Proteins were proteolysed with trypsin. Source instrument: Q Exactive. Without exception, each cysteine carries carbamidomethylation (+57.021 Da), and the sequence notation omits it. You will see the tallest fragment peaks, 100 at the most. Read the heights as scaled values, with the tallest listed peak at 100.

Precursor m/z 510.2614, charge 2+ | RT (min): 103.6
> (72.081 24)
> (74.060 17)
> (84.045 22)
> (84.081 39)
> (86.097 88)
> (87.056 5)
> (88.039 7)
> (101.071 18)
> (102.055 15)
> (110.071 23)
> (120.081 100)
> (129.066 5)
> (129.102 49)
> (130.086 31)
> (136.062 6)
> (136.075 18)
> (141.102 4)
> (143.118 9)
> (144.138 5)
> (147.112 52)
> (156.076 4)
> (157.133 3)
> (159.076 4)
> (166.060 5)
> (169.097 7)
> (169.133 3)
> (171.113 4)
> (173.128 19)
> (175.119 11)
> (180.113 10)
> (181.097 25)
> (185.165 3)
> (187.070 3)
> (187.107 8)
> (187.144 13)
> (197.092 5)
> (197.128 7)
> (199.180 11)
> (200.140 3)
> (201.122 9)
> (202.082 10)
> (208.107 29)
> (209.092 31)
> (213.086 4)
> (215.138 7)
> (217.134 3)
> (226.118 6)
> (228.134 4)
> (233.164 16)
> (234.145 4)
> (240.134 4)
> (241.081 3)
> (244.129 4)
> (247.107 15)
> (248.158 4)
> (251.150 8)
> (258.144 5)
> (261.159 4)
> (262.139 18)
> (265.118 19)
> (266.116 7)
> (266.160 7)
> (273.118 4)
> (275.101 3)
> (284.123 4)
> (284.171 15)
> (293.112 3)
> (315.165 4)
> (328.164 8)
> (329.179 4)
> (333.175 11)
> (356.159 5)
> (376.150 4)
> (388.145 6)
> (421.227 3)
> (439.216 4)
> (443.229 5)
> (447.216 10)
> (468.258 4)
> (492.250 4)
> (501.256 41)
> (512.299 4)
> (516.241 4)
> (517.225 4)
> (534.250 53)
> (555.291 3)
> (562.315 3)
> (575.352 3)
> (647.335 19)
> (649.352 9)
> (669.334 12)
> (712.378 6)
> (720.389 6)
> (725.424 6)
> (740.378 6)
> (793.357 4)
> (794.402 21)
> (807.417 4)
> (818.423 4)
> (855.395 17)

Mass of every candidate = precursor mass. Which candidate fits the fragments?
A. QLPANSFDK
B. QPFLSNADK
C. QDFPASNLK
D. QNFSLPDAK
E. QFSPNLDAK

Candidate B. b and y ions that find a matching peak: 2 for A, 8 for B, 1 for C, 2 for D and 3 for E.

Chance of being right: 0.99
Assigned peaks: Imm-Q-17 84.045; Imm-K-17 84.081; Imm-L/I 86.097; Imm-N 87.056; Imm-D 88.039; a1 101.071; Imm-F 120.081; y1-18 129.102; y1-17 130.086; y1 147.112; AD-28 internal 159.076; LS-28 internal 173.128; AD internal 187.070; LS internal 201.122; SN internal 202.082; b2-18 208.107; b2-17 209.092; b2 226.118; FL-28 internal 233.164; y2-18 244.129; FL internal 261.159; y2 262.139; SNA internal 273.118; y3-18 315.165; y3 333.175; b3-17 356.159; SNAD internal 388.145; y4 447.216; b4-18 468.258; precursor-18(2+) 501.256; y5-18 516.241; y5-17 517.225; y5 534.250; b5-18 555.291; y6 647.335; b6-18 669.334; y7 794.402; b8-18 855.395